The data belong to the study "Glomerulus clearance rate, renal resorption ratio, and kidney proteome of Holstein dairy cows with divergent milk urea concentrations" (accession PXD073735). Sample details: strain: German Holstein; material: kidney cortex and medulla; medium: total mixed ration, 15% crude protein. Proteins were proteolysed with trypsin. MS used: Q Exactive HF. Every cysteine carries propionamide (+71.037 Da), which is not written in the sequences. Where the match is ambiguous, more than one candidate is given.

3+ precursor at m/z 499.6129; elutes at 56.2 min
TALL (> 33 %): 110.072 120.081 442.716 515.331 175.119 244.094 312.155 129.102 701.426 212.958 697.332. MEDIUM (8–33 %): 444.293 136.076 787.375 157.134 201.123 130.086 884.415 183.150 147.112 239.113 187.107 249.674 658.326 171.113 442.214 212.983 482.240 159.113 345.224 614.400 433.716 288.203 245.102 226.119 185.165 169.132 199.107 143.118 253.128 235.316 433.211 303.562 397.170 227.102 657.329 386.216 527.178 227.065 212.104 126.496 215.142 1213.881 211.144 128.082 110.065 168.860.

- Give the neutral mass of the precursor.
  In daltons, 1495.817, from (m/z − 1.00728) × 3.

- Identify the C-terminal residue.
  Arginine (R)

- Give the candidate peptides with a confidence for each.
  GPGM(+15.99)GAPLVSVAVVAR [0.99]

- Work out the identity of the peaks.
  175.119 -> y1; 345.224 -> y3; 444.293 -> y4; 515.331 -> y5; 614.400 -> y6; 701.426 -> y7; 212.104 -> b3; 697.332 -> b8; 226.119 -> int. GAP